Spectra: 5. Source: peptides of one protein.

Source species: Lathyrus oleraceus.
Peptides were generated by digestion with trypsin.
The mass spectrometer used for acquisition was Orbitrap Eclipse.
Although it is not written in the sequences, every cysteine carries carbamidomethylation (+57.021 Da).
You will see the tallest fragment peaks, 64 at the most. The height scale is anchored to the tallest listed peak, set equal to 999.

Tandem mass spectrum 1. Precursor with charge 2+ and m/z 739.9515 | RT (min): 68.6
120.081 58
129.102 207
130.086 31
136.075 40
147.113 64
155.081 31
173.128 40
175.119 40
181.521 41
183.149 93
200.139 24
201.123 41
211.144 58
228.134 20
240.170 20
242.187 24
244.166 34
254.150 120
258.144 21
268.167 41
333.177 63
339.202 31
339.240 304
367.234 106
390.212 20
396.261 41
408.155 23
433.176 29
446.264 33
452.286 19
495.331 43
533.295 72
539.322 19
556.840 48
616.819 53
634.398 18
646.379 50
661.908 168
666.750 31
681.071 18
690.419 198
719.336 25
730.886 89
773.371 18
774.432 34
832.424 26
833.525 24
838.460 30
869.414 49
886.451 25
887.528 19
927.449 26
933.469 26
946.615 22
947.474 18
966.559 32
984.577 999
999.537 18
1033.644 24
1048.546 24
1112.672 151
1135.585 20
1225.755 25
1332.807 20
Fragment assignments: y1 (147.113), y3 (333.177), y4 (446.264), y5 (533.295), y6 (646.379), y7 (774.432), y8 (887.528), y9 (984.577), y10 (1112.672), y10++ (556.840), y11 (1225.755), y12++ (661.908), y13++ (690.419), b3 (254.150), b4 (367.234), b5 (495.331), b8 (833.525), b9 (946.615), b10 (1033.644), b13 (1332.807), y1-NH3 (130.086), y2-H2O (258.144), y9-H2O (966.559), a2 (129.102), a4 (339.240), int(GP) (155.081), int(IS-CO) (173.128), int(PL-CO) (183.149), int(IS) (201.123), int(PL) (211.144), int(LK) (242.187), int(GPL) (268.167), int(PLQ) (339.202), int(GPLK) (396.261), int(PLQI) (452.286), int(PLQIS) (539.322)
Candidates, best first: {"VGPLKPLQISLGEK": "99%"}

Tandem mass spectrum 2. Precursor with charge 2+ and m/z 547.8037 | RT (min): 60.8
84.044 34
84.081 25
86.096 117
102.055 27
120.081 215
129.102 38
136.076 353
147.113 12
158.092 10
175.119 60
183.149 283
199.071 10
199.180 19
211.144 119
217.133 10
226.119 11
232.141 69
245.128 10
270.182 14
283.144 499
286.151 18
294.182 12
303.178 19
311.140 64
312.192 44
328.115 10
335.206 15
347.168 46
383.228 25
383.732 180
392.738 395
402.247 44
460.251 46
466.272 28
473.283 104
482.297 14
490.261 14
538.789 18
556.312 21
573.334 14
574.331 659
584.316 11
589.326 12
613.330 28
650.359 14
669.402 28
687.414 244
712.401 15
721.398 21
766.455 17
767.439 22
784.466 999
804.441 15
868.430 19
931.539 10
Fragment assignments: y1 (175.119), y2 (303.178), y3 (402.247), y4 (473.283), y5 (574.331), y6 (687.414), y7 (784.466), y7++ (392.738), y8 (931.539), y8++ (466.272), b2 (311.140), y1-NH3 (158.092), y2-NH3 (286.151), y6-H2O (669.402), y6-H2O++ (335.206), y7-H2O (766.455), y7-NH3 (767.439), y7-H2O++ (383.732), a2 (283.144), int(PL-CO) (183.149), int(PL) (211.144), int(FP-CO) (217.133), int(FP) (245.128), int(PLT-H2O) (294.182), int(PLT) (312.192), int(PLTA) (383.228), int(PLTAV) (482.297), Imm-Q-NH3 (84.044), Imm-L/I (86.096), Imm-F (120.081), Imm-Y (136.076)
Candidates, best first: {"YFPLTAVQR": "99%"}

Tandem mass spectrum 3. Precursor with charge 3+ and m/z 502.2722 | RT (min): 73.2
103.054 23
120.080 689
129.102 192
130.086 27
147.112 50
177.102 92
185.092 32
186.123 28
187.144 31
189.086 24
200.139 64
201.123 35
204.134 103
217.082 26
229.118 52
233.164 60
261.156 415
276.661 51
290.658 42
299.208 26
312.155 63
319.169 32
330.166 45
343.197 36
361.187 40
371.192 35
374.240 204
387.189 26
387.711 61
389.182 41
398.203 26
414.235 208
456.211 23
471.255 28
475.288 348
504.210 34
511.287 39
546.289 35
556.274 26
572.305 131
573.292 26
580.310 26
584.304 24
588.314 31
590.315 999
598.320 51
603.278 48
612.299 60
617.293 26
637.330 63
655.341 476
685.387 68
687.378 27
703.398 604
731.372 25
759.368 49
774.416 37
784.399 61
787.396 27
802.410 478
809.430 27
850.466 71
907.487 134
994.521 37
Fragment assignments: y1 (147.112), y2 (204.134), y3 (261.156), y4 (374.240), y5 (475.288), y6 (590.315), y7 (703.398), y8 (850.466), y9 (907.487), y10 (994.521), y11++ (546.289), b2 (200.139), b3 (299.208), b4 (414.235), b5 (511.287), b6 (598.320), b7 (655.341), b8 (802.410), y1-H2O (129.102), y1-NH3 (130.086), y2-H2O (186.123), y6-H2O (572.305), y6-NH3 (573.292), y7-H2O (685.387), y7-H2O++ (343.197), b6-H2O (580.310), b6-H2O++ (290.658), b7-H2O (637.330), b7-H2O++ (319.169), b8-H2O (784.399), a8 (774.416), int(PS) (185.092), int(DT-CO) (189.086), int(LD-CO) (201.123), int(DT) (217.082), int(LD) (229.118), int(VDP) (312.155), int(LDT) (330.166), int(DTLG) (387.189), int(PSGF) (389.182), int(PSGFLD) (617.293), Imm-F (120.080)
Candidates, best first: {"AKVDPSGFLDTLGGK": "99%"}

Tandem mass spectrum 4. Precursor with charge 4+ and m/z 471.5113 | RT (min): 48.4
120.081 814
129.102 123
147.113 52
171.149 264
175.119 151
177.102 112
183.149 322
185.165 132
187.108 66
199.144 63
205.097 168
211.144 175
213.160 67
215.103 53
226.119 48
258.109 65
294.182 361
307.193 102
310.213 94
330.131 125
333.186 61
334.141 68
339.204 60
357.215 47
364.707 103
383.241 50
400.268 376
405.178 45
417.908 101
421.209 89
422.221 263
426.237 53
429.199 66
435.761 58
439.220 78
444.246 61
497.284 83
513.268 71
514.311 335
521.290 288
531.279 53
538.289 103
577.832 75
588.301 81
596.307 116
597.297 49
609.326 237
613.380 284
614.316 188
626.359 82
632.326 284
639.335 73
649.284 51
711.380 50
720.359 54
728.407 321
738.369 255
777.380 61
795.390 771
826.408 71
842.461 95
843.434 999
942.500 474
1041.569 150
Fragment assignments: y1 (175.119), y3 (400.268), y4 (514.311), y5 (613.380), y5++ (307.193), y6 (728.407), y6++ (364.707), y7 (843.434), y7++ (422.221), y8 (942.500), y9 (1041.569), y9++ (521.290), y10++ (577.832), y11++ (626.359), y11+++ (417.908), b3 (357.215), b4 (444.246), b5 (531.279), b6 (632.326), b8 (842.461), y3-NH3 (383.241), y4-NH3 (497.284), y7-NH3 (826.408), b2-H2O (226.119), b3-H2O (339.204), b4-H2O (426.237), b5-H2O (513.268), b6-H2O (614.316), int(VV-CO) (171.149), int(PL-CO) (183.149), int(LV-CO) (185.165), int(VD-CO) (187.108), int(VV) (199.144), int(PL) (211.144), int(LV) (213.160), int(VD) (215.103), int(PLV) (310.213), int(VDD) (330.131), int(VVDD) (429.199), int(PLVVDD) (639.335)
Candidates, best first: {"DKLSSTPLVVDDVNPKR": "98%"}

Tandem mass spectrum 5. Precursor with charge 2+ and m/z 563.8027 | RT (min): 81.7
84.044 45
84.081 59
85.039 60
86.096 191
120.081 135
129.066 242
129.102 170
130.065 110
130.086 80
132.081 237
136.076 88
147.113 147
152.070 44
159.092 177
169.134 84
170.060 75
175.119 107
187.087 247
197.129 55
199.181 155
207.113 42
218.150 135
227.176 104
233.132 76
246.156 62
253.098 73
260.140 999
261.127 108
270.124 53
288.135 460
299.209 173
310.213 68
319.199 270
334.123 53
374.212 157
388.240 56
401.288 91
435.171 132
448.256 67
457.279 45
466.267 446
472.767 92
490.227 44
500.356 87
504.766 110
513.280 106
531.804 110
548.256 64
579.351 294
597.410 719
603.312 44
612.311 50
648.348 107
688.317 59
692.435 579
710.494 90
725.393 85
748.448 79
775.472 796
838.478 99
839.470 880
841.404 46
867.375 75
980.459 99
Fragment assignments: y1 (147.113), y2 (218.150), y3 (319.199), y4 (466.267), y5 (579.351), y6 (692.435), y7 (839.470), y8++ (513.280), b2 (288.135), b3 (435.171), b4 (548.256), y1-H2O (129.102), y1-NH3 (130.086), y4-H2O (448.256), y7-CH4SO (775.472), y8-NH3++ (504.766), b2-H2O (270.124), a2 (260.140), precursor-CH4SO++ (531.804), int(LI-CO) (199.181), int(LI) (227.176), int(M[+15.9949]L-CO) (233.132), int(M[+15.9949]L) (261.127), int(WM[+15.9949]) (334.123), int(M[+15.9949]LI) (374.212), Imm-K-NH3 (84.081), Imm-L/I (86.096), Imm-F (120.081), Imm-W (159.092)
Candidates, best first: {"TWM[+15.9949]LIFTAK": "99%"}

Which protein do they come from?
Uncharacterized protein (KIW84_070139, A0A9D4ZU21, Pisum sativum).

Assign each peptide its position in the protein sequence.
DKLSSTPLVVDDVNPKR (61-77), AKVDPSGFLDTLGGK (110-124), TWMLIFTAK (130-138), YFPLTAVQR (146-154), VGPLKPLQISLGEK (198-211).

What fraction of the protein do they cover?
64 of 253 residues; coverage 25%.